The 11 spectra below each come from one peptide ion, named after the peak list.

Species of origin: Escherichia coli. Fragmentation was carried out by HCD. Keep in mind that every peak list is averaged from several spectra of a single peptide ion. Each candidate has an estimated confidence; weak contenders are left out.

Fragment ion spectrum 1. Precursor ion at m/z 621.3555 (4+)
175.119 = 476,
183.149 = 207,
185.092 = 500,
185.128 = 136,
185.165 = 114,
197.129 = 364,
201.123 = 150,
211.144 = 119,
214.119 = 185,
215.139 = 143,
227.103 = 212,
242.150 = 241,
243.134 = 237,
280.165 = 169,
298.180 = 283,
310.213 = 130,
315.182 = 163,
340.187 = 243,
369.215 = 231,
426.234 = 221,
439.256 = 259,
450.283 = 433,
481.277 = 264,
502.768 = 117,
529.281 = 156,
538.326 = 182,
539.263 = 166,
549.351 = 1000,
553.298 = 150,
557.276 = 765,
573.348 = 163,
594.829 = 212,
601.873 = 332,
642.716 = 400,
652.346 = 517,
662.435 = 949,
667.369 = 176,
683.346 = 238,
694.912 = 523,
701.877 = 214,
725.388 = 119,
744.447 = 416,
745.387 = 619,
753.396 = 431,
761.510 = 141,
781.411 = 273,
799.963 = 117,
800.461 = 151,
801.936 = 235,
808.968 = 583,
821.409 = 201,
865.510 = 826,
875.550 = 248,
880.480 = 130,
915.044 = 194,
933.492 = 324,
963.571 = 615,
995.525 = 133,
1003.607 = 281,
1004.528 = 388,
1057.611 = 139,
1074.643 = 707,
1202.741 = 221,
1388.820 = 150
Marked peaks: 175.119 [y(1) +R], 450.283 [y(3) +FK], 549.351 [y(4) +V], 662.435 [y(5) +I], 761.510 [y(6) +V], 875.550 [y(7) +N], 1003.607 [y(8) +Q], 1074.643 [y(9) +A], 1202.741 [y(10) +K], 601.873 [y(10)++], 1388.820 [y(11) +W], 694.912 [y(11)++], 744.447 [y(12)++ +V], 808.968 [y(13)++ +E], 865.510 [y(14)++ +L], 915.044 [y(15)++ +V], 963.571 [y(16)++ +P], 642.716 [y(16)+++], 1057.611 [y(18)++ +GM], 185.092 [b(2) +SP], 369.215 [b(4) +IA], 426.234 [b(5) +G], 557.276 [b(6) +M], 753.396 [b(8) +PV], 995.525 [b(10) +LE], 799.963 [y(13)-H2O++], 800.461 [y(13)-NH3++], 280.165 [b(3)-H2O], 539.263 [b(6)-H2O], 529.281 [a(6)], 183.149 [int(PI-CO)], 185.128 [int(IA)], 197.129 [int(PV)], 211.144 [int(PI)], 214.119 [int(NV)], 215.139 [int(LE-CO)], 242.150 [int(IAG)], 243.134 [int(LE)], 310.213 [int(PVL)], 315.182 [int(WK)], 439.256 [int(PVLE)], 538.326 [int(PVLEV)]
Interpretation: SPIAGMPVLEVWKAQNVIVFKR (99%)
Theoretical neutral mass: 2481.3930 Da

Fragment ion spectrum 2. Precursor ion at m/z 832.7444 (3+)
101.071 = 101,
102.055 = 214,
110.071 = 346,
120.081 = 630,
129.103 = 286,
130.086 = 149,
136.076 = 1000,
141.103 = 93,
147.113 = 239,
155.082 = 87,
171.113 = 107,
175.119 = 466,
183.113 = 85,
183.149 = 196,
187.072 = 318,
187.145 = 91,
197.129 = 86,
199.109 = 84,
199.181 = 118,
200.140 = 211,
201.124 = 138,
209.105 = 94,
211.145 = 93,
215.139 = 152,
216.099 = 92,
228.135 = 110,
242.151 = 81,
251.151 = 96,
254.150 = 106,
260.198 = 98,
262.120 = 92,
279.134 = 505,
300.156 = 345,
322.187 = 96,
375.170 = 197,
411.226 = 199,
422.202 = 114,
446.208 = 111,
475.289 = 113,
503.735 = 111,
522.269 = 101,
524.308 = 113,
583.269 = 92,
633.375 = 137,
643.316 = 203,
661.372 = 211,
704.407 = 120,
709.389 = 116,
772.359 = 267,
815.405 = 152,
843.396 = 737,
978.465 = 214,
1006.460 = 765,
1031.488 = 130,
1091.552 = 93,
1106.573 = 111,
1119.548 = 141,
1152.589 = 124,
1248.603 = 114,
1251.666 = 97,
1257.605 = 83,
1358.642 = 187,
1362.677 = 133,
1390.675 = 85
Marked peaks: 375.170 [y(4)], 446.208 [y(5) +A], 583.269 [y(6) +H], 1106.573 [y(11)], 643.316 [b(6)], 772.359 [b(7) +E], 843.396 [b(8) +A], 422.202 [b(8)++], 1006.460 [b(9) +Y], 503.735 [b(9)++], 1119.548 [b(10) +L], 1248.603 [b(11) +E], 1390.675 [b(13) +AA], 815.405 [a(8)], 978.465 [a(9)], 1091.552 [a(10)], 1362.677 [a(13)], 322.187 [int(LHA)], 411.226 [int(PLAE)], 524.308 [int(PLAEL)], 661.372 [int(PLAELH)], 101.071 [immonium Q], 102.055 [immonium E], 110.071 [immonium H], 136.076 [immonium Y]
Interpretation: RQVSGDEAYLEAAPLAELHAPAGM (90%)
Theoretical neutral mass: 2495.2115 Da

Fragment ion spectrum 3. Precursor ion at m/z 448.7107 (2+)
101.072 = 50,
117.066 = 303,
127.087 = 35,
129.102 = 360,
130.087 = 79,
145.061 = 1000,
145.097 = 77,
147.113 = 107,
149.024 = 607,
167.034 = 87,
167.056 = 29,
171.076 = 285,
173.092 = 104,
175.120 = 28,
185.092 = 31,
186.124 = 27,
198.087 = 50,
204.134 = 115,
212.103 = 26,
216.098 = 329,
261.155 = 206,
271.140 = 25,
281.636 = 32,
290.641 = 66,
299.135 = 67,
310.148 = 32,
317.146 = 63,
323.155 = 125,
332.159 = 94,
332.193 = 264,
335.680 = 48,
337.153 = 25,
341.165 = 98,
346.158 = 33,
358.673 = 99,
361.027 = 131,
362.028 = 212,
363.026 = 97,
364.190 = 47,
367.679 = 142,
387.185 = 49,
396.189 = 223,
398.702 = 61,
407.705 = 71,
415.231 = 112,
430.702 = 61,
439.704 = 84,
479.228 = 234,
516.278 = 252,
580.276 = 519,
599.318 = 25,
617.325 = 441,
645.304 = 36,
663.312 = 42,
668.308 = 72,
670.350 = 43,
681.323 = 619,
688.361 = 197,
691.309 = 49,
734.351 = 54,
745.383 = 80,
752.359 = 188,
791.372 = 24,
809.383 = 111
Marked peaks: 147.113 [y(1) +K], 204.134 [y(2) +G], 261.155 [y(3) +G], 332.193 [y(4) +A], 479.228 [y(5) +M(ox)], 580.276 [y(6) +T], 290.641 [y(6)++], 681.323 [y(7) +T], 341.165 [y(7)++], 752.359 [y(8) +A], 809.383 [y(9) +G], 145.061 [b(2) +SG], 216.098 [b(3) +A], 317.146 [b(4) +T], 129.102 [y(1)-H2O], 130.087 [y(1)-NH3], 186.124 [y(2)-H2O], 415.231 [y(5)-CH4SO], 516.278 [y(6)-CH4SO], 281.636 [y(6)-H2O++], 617.325 [y(7)-CH4SO], 663.312 [y(7)-H2O], 332.159 [y(7)-H2O++], 688.361 [y(8)-CH4SO], 734.351 [y(8)-H2O], 367.679 [y(8)-H2O++], 745.383 [y(9)-CH4SO], 791.372 [y(9)-H2O], 396.189 [y(9)-H2O++], 198.087 [b(3)-H2O], 299.135 [b(4)-H2O], 117.066 [a(2)], 439.704 [precursor-H2O++], 145.097 [int(AT-CO)], 173.092 [int(AT)]
Interpretation: SGATTM(ox)AGGK (99%)
Theoretical neutral mass: 895.4069 Da

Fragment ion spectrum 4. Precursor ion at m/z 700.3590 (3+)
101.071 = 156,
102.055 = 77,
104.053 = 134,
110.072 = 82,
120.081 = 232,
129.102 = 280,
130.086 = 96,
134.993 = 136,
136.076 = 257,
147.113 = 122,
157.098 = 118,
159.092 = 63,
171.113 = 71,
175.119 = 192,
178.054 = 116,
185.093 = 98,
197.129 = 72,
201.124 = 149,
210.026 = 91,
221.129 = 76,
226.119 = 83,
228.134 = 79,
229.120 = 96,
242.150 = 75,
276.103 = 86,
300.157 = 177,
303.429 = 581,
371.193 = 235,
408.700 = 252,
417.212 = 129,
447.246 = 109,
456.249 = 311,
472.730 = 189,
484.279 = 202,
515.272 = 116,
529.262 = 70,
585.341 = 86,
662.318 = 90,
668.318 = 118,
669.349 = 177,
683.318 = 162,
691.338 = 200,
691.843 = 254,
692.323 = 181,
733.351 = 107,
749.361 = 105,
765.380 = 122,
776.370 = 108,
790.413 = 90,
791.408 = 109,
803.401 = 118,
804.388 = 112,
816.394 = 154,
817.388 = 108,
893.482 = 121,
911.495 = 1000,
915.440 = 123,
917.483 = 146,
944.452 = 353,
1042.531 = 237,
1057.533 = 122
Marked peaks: 147.113 [y(1) +K], 484.279 [y(4) +HTV], 585.341 [y(5) +T], 911.495 [y(9)], 456.249 [y(9)++], 1042.531 [y(10) +M], 185.093 [b(2) +SP], 669.349 [b(8)], 816.394 [b(9) +M(ox)], 944.452 [b(10) +Q], 1057.533 [b(11) +I], 129.102 [y(1)-H2O], 130.086 [y(1)-NH3], 893.482 [y(9)-H2O], 447.246 [y(9)-H2O++], 157.098 [a(2)], 228.134 [int(VGA)], 101.071 [immonium Q], 104.053 [immonium M], 110.072 [immonium H], 817.388 [b(9) isotope]
Interpretation: SPVGASGLM(ox)QIMPGTATHTVK (90%)
Theoretical neutral mass: 2098.0551 Da

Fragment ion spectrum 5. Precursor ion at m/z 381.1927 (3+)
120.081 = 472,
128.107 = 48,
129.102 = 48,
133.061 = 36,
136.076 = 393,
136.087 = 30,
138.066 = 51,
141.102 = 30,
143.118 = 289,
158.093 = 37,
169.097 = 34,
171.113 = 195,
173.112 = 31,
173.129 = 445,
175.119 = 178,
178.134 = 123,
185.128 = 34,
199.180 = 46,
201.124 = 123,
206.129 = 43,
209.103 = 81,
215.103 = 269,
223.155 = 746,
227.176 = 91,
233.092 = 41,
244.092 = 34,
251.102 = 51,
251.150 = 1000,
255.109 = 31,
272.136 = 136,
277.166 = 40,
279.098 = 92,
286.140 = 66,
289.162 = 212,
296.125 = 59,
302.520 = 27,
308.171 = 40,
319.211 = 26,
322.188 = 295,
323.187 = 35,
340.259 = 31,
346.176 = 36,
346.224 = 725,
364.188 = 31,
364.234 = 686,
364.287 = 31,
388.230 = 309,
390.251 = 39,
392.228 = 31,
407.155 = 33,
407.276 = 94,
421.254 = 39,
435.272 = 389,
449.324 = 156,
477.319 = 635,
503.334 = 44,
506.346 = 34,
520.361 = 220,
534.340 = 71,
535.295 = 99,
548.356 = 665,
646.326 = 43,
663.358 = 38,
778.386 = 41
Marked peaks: 175.119 [y(1) +R], 289.162 [y(2) +N], 388.230 [y(3) +V], 535.295 [y(4) +F], 663.358 [y(5) +Q], 778.386 [y(6) +D], 201.124 [b(2) +SI], 364.188 [b(3) +Y], 158.093 [y(1)-NH3], 272.136 [y(2)-NH3], 646.326 [y(5)-NH3], 346.176 [b(3)-H2O], 173.129 [a(2)], 407.155 [int(YDQ)], 120.081 [immonium F], 136.076 [immonium Y]
Interpretation: SIYDQFVNR (99%)
Theoretical neutral mass: 1140.5564 Da

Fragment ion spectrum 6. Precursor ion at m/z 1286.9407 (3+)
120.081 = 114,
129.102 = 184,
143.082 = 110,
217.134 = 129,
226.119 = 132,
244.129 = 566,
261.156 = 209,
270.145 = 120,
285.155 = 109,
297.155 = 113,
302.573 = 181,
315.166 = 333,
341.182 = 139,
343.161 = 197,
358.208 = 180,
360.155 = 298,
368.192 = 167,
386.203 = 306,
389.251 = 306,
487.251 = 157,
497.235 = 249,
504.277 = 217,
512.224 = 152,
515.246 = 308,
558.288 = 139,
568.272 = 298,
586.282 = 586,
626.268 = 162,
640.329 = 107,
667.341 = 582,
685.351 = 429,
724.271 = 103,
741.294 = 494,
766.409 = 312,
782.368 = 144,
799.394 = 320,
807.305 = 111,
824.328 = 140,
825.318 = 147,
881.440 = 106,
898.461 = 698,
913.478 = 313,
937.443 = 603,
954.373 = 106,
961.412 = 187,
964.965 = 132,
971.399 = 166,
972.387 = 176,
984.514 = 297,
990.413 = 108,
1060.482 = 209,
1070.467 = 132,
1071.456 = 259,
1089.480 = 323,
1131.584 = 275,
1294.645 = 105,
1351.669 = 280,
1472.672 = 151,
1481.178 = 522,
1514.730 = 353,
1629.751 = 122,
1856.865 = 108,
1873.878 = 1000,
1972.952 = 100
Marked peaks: 261.156 [y(2) +NK], 389.251 [y(3) +K], 504.277 [y(4) +D], 667.341 [y(5) +Y], 766.409 [y(6) +V], 913.478 [y(7) +F], 984.514 [y(8) +A], 1131.584 [y(9) +F], 1294.645 [y(10) +Y], 1351.669 [y(11) +G], 1514.730 [y(12) +Y], 1629.751 [y(13) +D], 1873.878 [y(15) +PF], 937.443 [y(15)++], 1972.952 [y(16) +V], 1481.178 [y(25)++], 244.129 [b(3) +SGV], 315.166 [b(4) +A], 386.203 [b(5) +A], 515.246 [b(6) +E], 586.282 [b(7) +A], 685.351 [b(8) +V], 799.394 [b(9) +N], 898.461 [b(10) +V], 1856.865 [b(34)++], 129.102 [y(1)-H2O], 487.251 [y(4)-NH3], 1472.672 [y(25)-NH3++], 226.119 [b(3)-H2O], 297.155 [b(4)-H2O], 368.192 [b(5)-H2O], 497.235 [b(6)-H2O], 568.272 [b(7)-H2O], 782.368 [b(9)-NH3], 881.440 [b(10)-NH3], 358.208 [a(5)], 558.288 [a(7)], 143.082 [int(AA)], 285.155 [int(AVN)], 343.161 [int(AAEA)], 360.155 [int(PFD)], 512.224 [int(PGGWN)], 626.268 [int(PGGWNN)], 120.081 [immonium F]
Interpretation: SGVAAEAVNVPGGWNNDTFVPFDYGYFAFVYDKNK (99%)
Theoretical neutral mass: 3857.8002 Da

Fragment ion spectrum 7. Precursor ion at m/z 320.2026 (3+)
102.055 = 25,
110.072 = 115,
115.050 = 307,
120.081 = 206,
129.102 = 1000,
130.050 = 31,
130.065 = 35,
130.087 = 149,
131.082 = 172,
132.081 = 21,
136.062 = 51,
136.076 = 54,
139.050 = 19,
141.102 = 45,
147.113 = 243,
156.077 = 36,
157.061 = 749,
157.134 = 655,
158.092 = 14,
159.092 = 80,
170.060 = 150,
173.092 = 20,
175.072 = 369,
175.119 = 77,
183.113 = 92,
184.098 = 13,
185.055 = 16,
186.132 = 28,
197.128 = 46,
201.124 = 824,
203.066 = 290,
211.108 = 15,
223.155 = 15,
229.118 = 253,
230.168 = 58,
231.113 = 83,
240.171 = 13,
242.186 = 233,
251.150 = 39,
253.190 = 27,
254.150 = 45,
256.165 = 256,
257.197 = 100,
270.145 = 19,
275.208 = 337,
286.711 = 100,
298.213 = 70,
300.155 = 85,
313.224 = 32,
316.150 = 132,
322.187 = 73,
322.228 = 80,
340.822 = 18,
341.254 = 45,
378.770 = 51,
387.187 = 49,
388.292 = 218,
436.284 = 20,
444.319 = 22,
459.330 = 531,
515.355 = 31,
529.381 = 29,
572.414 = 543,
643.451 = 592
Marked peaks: 147.113 [y(1) +K], 275.208 [y(2) +K], 388.292 [y(3) +L], 459.330 [y(4) +A], 230.168 [y(4)++], 572.414 [y(5) +L], 286.711 [y(5)++], 643.451 [y(6) +A], 322.228 [y(6)++], 378.770 [y(7)++ +L], 436.284 [y(8)++ +D], 203.066 [b(2) +SD], 316.150 [b(3) +L], 387.187 [b(4) +A], 129.102 [y(1)-H2O], 130.087 [y(1)-NH3], 257.197 [y(2)-H2O], 185.055 [b(2)-H2O], 175.072 [a(2)], 256.165 [int(ALA)], 298.213 [int(LAL)], 300.155 [int(DLA)], 313.224 [int(ALK)]
Interpretation: SDLALALKK (99%)
Theoretical neutral mass: 957.5859 Da

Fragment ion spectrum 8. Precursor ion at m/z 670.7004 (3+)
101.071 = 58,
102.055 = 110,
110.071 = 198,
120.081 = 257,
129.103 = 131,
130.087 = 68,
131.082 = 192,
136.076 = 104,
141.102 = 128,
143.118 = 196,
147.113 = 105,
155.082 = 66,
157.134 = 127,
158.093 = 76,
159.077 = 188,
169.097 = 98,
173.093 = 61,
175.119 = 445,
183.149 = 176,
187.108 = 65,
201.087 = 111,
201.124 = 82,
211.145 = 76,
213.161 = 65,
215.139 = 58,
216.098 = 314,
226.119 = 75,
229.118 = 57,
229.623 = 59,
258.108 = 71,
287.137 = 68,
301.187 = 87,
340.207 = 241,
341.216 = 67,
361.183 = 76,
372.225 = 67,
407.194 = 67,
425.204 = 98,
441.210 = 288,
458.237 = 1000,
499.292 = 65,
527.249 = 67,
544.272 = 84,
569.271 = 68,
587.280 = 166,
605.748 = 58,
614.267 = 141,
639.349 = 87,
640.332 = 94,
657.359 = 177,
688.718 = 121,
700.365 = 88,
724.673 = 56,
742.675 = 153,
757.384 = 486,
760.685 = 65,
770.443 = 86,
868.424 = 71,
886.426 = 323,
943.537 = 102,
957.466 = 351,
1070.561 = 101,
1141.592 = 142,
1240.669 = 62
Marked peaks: 175.119 [y(1) +R], 361.183 [y(3) +GE], 458.237 [y(4) +P], 229.623 [y(4)++], 587.280 [y(5) +E], 700.365 [y(6) +L], 757.384 [y(7) +G], 886.426 [y(8) +E], 957.466 [y(9) +A], 1141.592 [y(11) +AL], 159.077 [b(2) +SA], 216.098 [b(3) +G], 544.272 [b(6) +ITN], 657.359 [b(7) +L], 770.443 [b(8) +L], 158.093 [y(1)-NH3], 287.137 [y(2)-NH3], 441.210 [y(4)-NH3], 569.271 [y(5)-H2O], 868.424 [y(8)-H2O], 527.249 [b(6)-NH3], 639.349 [b(7)-H2O], 640.332 [b(7)-NH3], 131.082 [a(2)], 155.082 [int(PG)], 173.093 [int(AE-CO)], 201.087 [int(AE)], 213.161 [int(LV)], 215.139 [int(IT)], 258.108 [int(AEG)], 341.216 [int(NLL)], 102.055 [immonium E]
Interpretation: SAGITNLLVALAEGLEPGER (99%)
Theoretical neutral mass: 2009.0793 Da

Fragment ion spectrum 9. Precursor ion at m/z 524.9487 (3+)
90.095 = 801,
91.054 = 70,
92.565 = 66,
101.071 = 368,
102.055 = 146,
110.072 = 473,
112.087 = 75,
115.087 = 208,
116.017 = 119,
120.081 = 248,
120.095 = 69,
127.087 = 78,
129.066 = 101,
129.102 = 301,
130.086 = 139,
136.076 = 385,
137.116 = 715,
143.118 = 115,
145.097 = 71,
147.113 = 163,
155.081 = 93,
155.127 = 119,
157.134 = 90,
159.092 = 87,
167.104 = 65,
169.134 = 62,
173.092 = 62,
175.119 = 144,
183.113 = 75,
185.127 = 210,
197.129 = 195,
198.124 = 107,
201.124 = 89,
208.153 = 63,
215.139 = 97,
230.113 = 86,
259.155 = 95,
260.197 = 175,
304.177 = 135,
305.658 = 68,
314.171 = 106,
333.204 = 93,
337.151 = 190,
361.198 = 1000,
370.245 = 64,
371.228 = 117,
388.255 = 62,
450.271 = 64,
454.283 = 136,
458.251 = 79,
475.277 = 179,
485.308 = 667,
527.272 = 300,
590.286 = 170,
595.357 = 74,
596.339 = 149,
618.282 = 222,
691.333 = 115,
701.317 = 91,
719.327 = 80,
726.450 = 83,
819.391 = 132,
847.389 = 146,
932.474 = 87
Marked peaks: 147.113 [y(1) +K], 260.197 [y(2) +L], 388.255 [y(3) +Q], 485.308 [y(4) +P], 726.450 [y(6) +LQ], 304.177 [b(2) +RF], 361.198 [b(3) +G], 458.251 [b(4) +P], 618.282 [b(5) +C(cam)], 719.327 [b(6) +T], 847.389 [b(7) +Q], 129.102 [y(1)-H2O], 130.086 [y(1)-NH3], 370.245 [y(3)-H2O], 371.228 [y(3)-NH3], 596.339 [y(5)-NH3], 701.317 [b(6)-H2O], 333.204 [a(3)], 590.286 [a(5)], 691.333 [a(6)], 819.391 [a(7)], 101.071 [immonium Q], 112.087 [immonium R-NH3], 120.081 [immonium F]
Interpretation: RFGPC(cam)TQLQPQLK (99%)
Theoretical neutral mass: 1571.8242 Da

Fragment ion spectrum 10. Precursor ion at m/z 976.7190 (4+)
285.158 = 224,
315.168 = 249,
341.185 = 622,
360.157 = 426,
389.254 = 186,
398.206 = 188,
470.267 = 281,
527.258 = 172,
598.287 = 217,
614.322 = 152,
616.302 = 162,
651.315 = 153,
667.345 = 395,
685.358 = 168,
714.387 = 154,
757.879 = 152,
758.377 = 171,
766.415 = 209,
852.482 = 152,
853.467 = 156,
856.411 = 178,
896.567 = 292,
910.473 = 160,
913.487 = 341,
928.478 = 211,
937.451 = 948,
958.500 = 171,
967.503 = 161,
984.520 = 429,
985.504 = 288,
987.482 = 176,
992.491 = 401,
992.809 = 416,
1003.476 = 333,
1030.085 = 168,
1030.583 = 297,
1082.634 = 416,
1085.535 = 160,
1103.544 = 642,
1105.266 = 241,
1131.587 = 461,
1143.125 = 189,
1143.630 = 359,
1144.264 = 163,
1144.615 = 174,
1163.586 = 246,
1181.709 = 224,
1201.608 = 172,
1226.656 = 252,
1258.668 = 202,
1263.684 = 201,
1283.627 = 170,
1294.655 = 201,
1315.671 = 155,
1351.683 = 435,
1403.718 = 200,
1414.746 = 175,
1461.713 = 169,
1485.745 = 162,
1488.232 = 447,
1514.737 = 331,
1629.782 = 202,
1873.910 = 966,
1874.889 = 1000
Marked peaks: 389.254 [y(3) +KNK], 667.345 [y(5) +YD], 766.415 [y(6) +V], 913.487 [y(7) +F], 984.520 [y(8) +A], 1131.587 [y(9) +F], 1294.655 [y(10) +Y], 1351.683 [y(11) +G], 1514.737 [y(12) +Y], 757.879 [y(12)++], 1629.782 [y(13) +D], 1873.910 [y(15) +PF], 937.451 [y(15)++], 992.809 [y(25)+++], 1163.586 [y(30)+++], 315.168 [b(4)], 616.302 [b(7) +TEA], 928.478 [b(10) +VNV], 967.503 [y(8)-NH3], 398.206 [b(5)-H2O], 527.258 [b(6)-H2O], 598.287 [b(7)-H2O], 910.473 [b(10)-H2O], 285.158 [int(AVN)], 360.157 [int(PFD)], 758.377 [y(12)++ isotope], 1874.889 [y(15) isotope]
Interpretation: SGVATEAVNVPGGWKN(deam)DTFVPFDYGYFAFVYDKNK (85%) or SGVATEAVN(deam)VPGGWKNDTFVPFDYGYFAFVYDKNK (5%)
The site of the modification is ambiguous.
Theoretical neutral mass: 3902.8468 Da

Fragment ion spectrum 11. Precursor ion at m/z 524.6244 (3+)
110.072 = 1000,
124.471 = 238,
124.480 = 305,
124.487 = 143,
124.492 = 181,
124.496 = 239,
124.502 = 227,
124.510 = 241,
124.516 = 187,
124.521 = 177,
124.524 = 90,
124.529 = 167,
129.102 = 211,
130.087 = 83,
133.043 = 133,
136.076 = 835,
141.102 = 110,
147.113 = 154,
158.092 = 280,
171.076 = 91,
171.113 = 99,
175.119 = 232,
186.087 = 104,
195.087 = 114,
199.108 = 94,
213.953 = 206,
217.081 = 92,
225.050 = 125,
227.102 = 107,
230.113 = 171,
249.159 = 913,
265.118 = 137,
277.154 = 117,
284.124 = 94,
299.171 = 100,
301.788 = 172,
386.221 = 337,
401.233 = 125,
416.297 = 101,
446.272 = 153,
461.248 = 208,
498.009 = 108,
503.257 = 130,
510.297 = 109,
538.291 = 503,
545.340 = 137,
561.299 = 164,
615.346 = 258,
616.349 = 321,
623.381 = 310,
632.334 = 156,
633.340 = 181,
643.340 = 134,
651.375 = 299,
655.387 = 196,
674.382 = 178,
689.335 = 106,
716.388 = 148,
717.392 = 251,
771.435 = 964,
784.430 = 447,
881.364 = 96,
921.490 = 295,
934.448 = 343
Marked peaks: 655.387 [y(6)], 784.430 [y(7) +E], 921.490 [y(8) +H], 461.248 [y(8)++], 401.233 [b(3) +RLM], 538.291 [b(4) +H], 651.375 [b(5) +I], 510.297 [a(4)], 623.381 [a(5)], 110.072 [immonium H]
Interpretation: RLMHIHENRPGVL (90%)
Theoretical neutral mass: 1570.8514 Da